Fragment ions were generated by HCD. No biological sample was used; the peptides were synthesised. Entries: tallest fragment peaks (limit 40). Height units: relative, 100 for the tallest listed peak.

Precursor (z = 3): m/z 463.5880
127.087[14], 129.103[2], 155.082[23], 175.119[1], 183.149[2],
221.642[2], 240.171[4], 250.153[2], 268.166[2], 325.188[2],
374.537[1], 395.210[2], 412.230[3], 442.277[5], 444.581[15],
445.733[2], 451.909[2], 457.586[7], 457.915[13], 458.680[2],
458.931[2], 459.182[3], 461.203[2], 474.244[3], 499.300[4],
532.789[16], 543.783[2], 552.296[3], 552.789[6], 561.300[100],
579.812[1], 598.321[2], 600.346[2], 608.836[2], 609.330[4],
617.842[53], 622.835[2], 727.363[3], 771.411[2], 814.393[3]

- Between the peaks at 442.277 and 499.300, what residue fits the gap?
  With a residue mass of 57.021, glycine (G) matches the gap of 57.023.

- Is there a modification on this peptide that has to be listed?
  None to report.

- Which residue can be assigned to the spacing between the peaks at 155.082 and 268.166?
  The interval measures 113.084 and matches leucine or isoleucine (L/I), residue mass 113.084.

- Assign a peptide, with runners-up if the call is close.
  GPIGHRGNTGPLGR
Conf.: high

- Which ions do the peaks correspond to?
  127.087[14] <a2+>, 129.103[2] <?>, 155.082[23] <b2+>, 175.119[1] <y1+>, 183.149[2] <?>,
221.642[2] <y4++>, 240.171[4] <a3+>, 250.153[2] <y5++>, 268.166[2] <b3+>, 325.188[2] <b4+>,
374.537[1] <y11+++>, 395.210[2] <b8++>, 412.230[3] <y12+++>, 442.277[5] <y4+>, 444.581[15] <y13+++>,
445.733[2] <b9++>, 451.909[2] <?>, 457.586[7] <prec-H2O+++>, 457.915[13] <prec-NH3+++>, 458.680[2] <?>,
458.931[2] <?>, 459.182[3] <?>, 461.203[2] <?>, 474.244[3] <b10++>, 499.300[4] <y5+>,
532.789[16] <y10++>, 543.783[2] <?>, 552.296[3] <y11-H2O++>, 552.789[6] <y11-NH3++>, 561.300[100] <y11++>,
579.812[1] <?>, 598.321[2] <?>, 600.346[2] <y6+>, 608.836[2] <y12-H2O++>, 609.330[4] <y12-NH3++>,
617.842[53] <y12++>, 622.835[2] <?>, 727.363[3] <?>, 771.411[2] <y8+>, 814.393[3] <?>